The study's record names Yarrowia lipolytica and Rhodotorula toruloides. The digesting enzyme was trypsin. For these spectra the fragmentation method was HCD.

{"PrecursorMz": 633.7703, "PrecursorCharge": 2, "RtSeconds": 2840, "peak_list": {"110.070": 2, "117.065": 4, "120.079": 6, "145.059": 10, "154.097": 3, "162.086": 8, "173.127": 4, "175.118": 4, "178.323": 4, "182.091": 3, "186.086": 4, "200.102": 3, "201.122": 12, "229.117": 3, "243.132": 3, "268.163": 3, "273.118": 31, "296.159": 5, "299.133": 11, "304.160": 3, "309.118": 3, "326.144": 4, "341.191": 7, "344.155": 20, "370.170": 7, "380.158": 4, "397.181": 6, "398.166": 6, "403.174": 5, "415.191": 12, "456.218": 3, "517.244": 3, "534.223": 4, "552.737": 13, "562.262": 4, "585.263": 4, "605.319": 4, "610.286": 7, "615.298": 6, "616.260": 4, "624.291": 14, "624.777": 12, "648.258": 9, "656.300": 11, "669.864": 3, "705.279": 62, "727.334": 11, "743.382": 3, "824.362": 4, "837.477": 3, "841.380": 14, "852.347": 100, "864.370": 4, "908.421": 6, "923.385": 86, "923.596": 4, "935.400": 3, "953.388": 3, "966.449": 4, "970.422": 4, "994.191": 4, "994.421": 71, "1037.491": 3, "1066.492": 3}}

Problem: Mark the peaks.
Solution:
175.118 → y1 +R
403.174 → y2 +C(nem)
534.223 → y3 +M
648.258 → y4 +N
705.279 → y5 +G
852.347 → y6 +F
923.385 → y7 +A
994.421 → y8 +A
145.059 → b2 +SG
273.118 → b3 +Q
344.155 → b4 +A
415.191 → b5 +A
562.262 → b6 +F
864.370 → b9 +GNM
326.144 → b4-18
397.181 → b5-18
398.166 → b5-17
117.065 → a2
186.086 → GQ internal
200.102 → QA internal
120.079 → F immonium

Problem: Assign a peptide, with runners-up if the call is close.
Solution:
  SGQAAFGNMC(nem)R | 0.99

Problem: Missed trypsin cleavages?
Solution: No missed sites.